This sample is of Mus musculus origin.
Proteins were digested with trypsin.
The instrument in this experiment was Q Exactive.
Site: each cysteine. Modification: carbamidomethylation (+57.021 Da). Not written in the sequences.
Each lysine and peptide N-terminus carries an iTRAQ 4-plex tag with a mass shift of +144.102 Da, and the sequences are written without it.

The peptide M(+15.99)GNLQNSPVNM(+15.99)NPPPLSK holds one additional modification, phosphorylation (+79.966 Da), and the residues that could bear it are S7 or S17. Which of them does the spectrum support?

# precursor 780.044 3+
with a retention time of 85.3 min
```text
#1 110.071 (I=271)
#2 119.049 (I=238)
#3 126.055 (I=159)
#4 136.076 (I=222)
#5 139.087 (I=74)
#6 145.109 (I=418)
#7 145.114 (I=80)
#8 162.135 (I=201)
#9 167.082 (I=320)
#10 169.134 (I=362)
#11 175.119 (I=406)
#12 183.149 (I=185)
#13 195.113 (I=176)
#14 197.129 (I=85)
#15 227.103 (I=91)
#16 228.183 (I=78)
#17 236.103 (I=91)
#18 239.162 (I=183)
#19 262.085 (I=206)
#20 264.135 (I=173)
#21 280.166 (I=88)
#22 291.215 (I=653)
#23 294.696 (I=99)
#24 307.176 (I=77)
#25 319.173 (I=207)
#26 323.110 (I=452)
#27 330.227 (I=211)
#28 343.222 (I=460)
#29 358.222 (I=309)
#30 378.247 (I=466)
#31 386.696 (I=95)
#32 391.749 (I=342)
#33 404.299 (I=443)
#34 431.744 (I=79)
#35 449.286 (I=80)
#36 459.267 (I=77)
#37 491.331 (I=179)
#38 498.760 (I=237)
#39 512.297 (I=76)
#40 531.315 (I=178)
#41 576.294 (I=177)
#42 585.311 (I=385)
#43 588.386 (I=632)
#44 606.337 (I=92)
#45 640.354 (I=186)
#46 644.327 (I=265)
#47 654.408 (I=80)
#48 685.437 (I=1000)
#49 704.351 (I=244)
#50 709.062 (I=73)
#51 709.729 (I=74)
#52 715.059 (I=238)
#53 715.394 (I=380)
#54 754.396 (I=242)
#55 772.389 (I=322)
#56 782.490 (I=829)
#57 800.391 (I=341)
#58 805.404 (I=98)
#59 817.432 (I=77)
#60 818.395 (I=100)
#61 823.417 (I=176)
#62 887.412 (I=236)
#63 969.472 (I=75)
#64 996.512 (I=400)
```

y(4) at 588.386, y(5) at 685.437 and y(6) at 782.490 will fit S7 but will not fit S17. The modified site is S7, giving M(+15.99)GNLQNS(+79.97)PVNM(+15.99)NPPPLSK.

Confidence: very strong, 99%
Interpreted peaks: 145.109 intact tag; 291.215 y(1); 294.696 y(4)^2; 343.222 y(5)^2; 378.247 y(2); 391.749 y(6)^2; 491.331 y(3); 512.297 b(4)-64; 576.294 b(4); 588.386 y(4); 640.354 b(5)-64; 685.437 y(5); 704.351 b(5); 754.396 b(6)-64; 782.490 y(6); 800.391 b(6)-18; 818.395 b(6); 887.412 b(7)-98